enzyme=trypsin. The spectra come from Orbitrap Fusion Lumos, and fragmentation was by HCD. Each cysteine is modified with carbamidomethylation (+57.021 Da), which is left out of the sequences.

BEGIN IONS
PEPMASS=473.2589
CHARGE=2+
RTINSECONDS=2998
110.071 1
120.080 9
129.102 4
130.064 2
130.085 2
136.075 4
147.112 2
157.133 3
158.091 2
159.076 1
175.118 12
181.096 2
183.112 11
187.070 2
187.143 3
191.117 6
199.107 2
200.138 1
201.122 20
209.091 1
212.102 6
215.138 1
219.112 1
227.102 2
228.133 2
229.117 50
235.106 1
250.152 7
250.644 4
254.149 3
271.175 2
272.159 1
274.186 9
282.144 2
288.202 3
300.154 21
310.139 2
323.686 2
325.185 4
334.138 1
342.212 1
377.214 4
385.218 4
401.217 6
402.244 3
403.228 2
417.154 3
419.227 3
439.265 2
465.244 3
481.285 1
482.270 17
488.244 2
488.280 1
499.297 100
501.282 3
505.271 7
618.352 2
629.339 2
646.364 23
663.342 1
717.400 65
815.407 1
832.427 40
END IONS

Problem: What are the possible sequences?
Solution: LDAFPNLR - 0.99

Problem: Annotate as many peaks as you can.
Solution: 120.080 [immonium F], 158.091 [y1-17], 159.076 [DA-28 internal], 175.118 [y1], 187.070 [DA internal], 191.117 [AF-28 internal], 200.138 [NL-28 internal], 201.122 [a2], 212.102 [PN internal], 219.112 [AF internal], 228.133 [NL internal], 229.117 [b2], 250.152 [y4^2], 271.175 [y2-17], 272.159 [a3], 282.144 [b3-18], 288.202 [y2], 300.154 [b3], 323.686 [y5^2], 325.185 [PNL internal], 334.138 [DAF internal], 385.218 [y3-17], 402.244 [y3], 481.285 [y4-18], 482.270 [y4-17], 499.297 [y4], 629.339 [y5-17], 646.364 [y5], 717.400 [y6], 815.407 [y7-17], 832.427 [y7]